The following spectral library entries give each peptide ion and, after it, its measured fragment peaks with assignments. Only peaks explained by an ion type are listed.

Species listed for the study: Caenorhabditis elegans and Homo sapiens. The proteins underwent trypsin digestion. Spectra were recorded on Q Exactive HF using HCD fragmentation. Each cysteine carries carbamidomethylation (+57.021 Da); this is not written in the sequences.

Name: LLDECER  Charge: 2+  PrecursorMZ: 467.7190
1. 84.045,330 <E-H2O immonium>
2. 86.097,10000 <L/I immonium>
3. 102.056,546 <E immonium>
4. 112.087,199 <R-NH3 immonium>
5. 158.093,264 <y1-NH3>
6. 175.119,1212 <y1>
7. 199.181,4158 <a2>
8. 201.124,331 <internal-LD-CO>
9. 227.175,622 <b2>
10. 229.117,232 <internal-LD>
11. 287.137,201 <y2-NH3>
12. 464.194,416 <y3>
13. 593.237,1443 <y4>
14. 708.263,4329 <y5>
15. 821.339,1055 <y6>
P(correct): 0.99

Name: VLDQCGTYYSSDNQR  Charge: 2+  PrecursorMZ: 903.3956
1. 136.076,2377 <Y immonium>
2. 175.120,4354 <y1>
3. 185.165,8037 <a2>
4. 201.124,2466 <internal-LD-CO>
5. 213.159,6349 <b2>
6. 229.119,5332 <internal-LD>
7. 244.094,4128 <internal-DQ>
8. 289.099,1177 <internal-QC>
9. 328.187,2292 <b3>
10. 357.179,1503 <internal-LDQ>
11. 404.125,1315 <internal-DQC>
12. 417.218,5562 <y3>
13. 456.250,1090 <b4>
14. 532.243,1141 <y4>
15. 619.281,2708 <y5>
16. 706.313,10000 <y6>
17. 851.365,1139 <y7-H2O>
18. 869.379,9955 <y7>
19. 1032.437,8321 <y8>
20. 1133.486,2879 <y9>
21. 1172.488,1013 <y10-H2O>
22. 1190.508,9600 <y10>
23. 1350.538,6091 <y11>
24. 1478.598,1693 <y12>
25. 1593.610,1969 <y13>
P(correct): 0.99

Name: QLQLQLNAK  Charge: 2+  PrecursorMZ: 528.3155
1. 84.045,2480 <Q-NH3 immonium>
2. 84.081,2262 <K-NH3 immonium>
3. 86.097,10000 <L/I immonium>
4. 87.056,875 <N immonium>
5. 101.071,6751 <a1>
6. 129.102,4333 <y1-H2O>
7. 130.087,1986 <y1-NH3>
8. 147.113,3883 <y1>
9. 200.139,573 <y2-H2O>
10. 201.123,1046 <y2-NH3>
11. 214.155,5174 <a2>
12. 218.150,2602 <y2>
13. 224.140,2791 <b2-H2O>
14. 225.123,3413 <b2-NH3>
15. 228.136,958 <internal-LN>
16. 242.150,3764 <b2>
17. 315.167,1454 <y3-NH3>
18. 332.194,3085 <y3>
19. 352.198,1703 <b3-H2O>
20. 353.182,6085 <b3-NH3>
21. 370.209,1098 <b3>
22. 445.277,3473 <y4>
23. 465.283,864 <b4-H2O>
24. 519.310,2234 <prec-H2O 2+>
25. 556.311,2017 <y5-NH3>
26. 573.336,1794 <y5>
27. 593.340,1148 <b5-H2O>
28. 686.424,2694 <y6>
29. 797.452,1388 <y7-NH3>
30. 814.482,1622 <y7>
P(correct): 0.99

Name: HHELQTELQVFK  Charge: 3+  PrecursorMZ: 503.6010
1. 110.072,10000 <H immonium>
2. 120.081,8496 <F immonium>
3. 129.103,6880 <y1-H2O>
4. 130.086,4995 <y1-NH3>
5. 147.113,8096 <y1>
6. 197.129,1899 <y3 2+>
7. 259.133,1562 <b4 2+>
8. 275.125,7397 <b2>
9. 294.181,5176 <y2>
10. 323.160,1851 <b5 2+>
11. 386.157,6074 <b3-H2O>
12. 393.251,2783 <y3>
13. 404.167,5156 <b3>
14. 517.252,3982 <b4>
15. 634.395,2690 <y5>
16. 645.311,1654 <b5>
17. 677.368,2544 <y11-H2O 2+>
18. 763.433,1395 <y6>
19. 864.484,1403 <y7>
P(correct): 0.99

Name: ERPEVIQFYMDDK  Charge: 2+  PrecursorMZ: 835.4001
1. 120.081,7619 <F immonium>
2. 129.102,6957 <y1-H2O>
3. 130.087,5000 <y1-NH3>
4. 136.076,8415 <Y immonium>
5. 147.113,8051 <y1>
6. 227.103,1549 <internal-PE>
7. 242.150,964 <internal-IQ>
8. 262.139,10000 <y2>
9. 269.125,2902 <b2-NH3>
10. 276.134,1084 <internal-QF>
11. 286.149,2822 <b2>
12. 326.172,1492 <internal-PEV>
13. 377.166,4453 <y3>
14. 426.731,1477 <b7 2+>
15. 508.209,2831 <y4>
16. 512.245,1147 <b4>
17. 611.315,1836 <b5>
18. 671.271,1588 <y5>
19. 724.399,2790 <b6>
20. 770.873,1532 <y12 2+>
21. 818.350,1802 <y6>
22. 826.405,2654 <prec-H2O 2+>
23. 826.888,1390 <prec-NH3 2+>
24. 852.458,4874 <b7>
25. 971.531,2068 <a8>
26. 999.528,4371 <b8>
27. 1162.584,3718 <b9>
28. 1293.606,1888 <b10>
29. 1384.625,1591 <y11>
30. 1408.666,5026 <b11>
31. 1523.694,3287 <b12>
P(correct): 0.99

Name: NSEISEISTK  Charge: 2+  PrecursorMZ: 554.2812
1. 84.045,1826 <E-H2O immonium>
2. 84.081,6011 <K-NH3 immonium>
3. 86.097,10000 <L/I immonium>
4. 87.056,1326 <a1>
5. 101.108,688 <K immonium>
6. 102.055,2285 <E immonium>
7. 129.102,6777 <y1-H2O>
8. 130.087,2314 <y1-NH3>
9. 147.113,5190 <y1>
10. 174.087,1858 <a2>
11. 185.056,788 <b2-NH3>
12. 202.082,1971 <b2>
13. 248.161,944 <y2>
14. 331.126,1152 <b3>
15. 335.193,1626 <y3>
16. 448.277,761 <y4>
17. 664.351,2479 <y6>
18. 777.438,1562 <y7>
P(correct): 0.99